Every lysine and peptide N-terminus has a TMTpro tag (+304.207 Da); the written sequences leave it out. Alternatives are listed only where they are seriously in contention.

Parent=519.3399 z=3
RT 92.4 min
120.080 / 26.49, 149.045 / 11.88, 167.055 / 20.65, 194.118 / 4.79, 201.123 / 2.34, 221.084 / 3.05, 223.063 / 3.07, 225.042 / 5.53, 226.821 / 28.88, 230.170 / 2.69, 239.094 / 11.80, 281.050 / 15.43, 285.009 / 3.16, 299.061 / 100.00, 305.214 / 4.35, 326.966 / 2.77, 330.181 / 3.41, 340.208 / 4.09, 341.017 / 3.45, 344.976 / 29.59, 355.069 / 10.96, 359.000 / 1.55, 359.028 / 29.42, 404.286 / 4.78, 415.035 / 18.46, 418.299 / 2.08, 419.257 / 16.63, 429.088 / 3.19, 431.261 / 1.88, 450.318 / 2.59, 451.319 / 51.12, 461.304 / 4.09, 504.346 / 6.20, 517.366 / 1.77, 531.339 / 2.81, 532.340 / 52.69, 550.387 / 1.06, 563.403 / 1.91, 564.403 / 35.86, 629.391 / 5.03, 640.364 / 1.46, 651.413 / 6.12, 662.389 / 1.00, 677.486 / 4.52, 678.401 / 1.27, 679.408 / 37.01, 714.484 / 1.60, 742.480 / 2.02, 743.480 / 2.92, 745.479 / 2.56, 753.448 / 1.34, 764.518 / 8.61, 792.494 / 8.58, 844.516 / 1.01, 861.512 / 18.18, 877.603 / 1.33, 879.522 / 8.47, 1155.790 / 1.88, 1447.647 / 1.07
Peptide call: NLFLSLLK 99%
PTMs: only the fixed ones; Mass error: -1.0 ppm; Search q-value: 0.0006; From protein: Holliday junction branch migration complex subunit RuvA (ruvA, Q6MKB7); Residues: 71-78; Order taken from the database: none
Peaks accounted for: 120.080 imm F, 201.123 int(LS), 305.214 whole tag, 419.257 b(1), 451.319 y(1), 504.346 a(2), 532.340 b(2), 564.403 y(2), 651.413 a(3), 677.486 y(3), 679.408 b(3), 764.518 y(4), 792.494 b(4), 861.512 b(5)-H2O, 877.603 y(5), 879.522 b(5)

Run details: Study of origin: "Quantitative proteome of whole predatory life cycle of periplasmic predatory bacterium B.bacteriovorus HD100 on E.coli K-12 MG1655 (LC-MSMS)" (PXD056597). Sample: Bdellovibrio bacteriovorus HD100. Proteolytic enzyme: trypsin. Mass spectrometer used: Orbitrap Fusion Lumos.